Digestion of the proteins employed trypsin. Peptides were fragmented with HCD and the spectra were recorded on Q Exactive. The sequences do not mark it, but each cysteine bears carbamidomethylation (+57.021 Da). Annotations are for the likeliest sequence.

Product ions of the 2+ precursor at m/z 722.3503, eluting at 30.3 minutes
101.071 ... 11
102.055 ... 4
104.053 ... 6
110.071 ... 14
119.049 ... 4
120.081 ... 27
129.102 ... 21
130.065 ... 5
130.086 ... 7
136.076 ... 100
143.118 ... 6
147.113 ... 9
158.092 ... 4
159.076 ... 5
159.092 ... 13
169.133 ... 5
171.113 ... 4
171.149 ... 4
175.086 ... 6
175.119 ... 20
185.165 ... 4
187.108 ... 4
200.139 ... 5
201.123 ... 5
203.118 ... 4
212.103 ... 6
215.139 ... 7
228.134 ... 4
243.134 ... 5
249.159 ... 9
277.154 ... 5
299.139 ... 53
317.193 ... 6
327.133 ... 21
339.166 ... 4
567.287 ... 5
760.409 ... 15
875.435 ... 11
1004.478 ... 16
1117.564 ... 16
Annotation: 175.119 -> y1 +R; 317.193 -> y3 +AA; 760.409 -> y7; 875.435 -> y8 +D; 1004.478 -> y9 +E; 1117.564 -> y10 +L; 327.133 -> b2 +YY; 158.092 -> y1-NH3; 299.139 -> a2; 215.139 -> int LE-CO; 243.134 -> int LE; 249.159 -> int YL-CO; 277.154 -> int YL; 102.055 -> immonium E; 136.076 -> immonium Y; 159.092 -> immonium W
Call: YYLEDGSWIAAR (firm, 99%)
Mods: none | Calculated mass: 1442.6830 Da | Cleavages seen: 6 of 11 | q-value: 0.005 | From protein: Phosphoglucomutase (KSV97_02600, A0AAW4MSB0) | Location: 511-522 | Residues the ladder does not order: G6-I9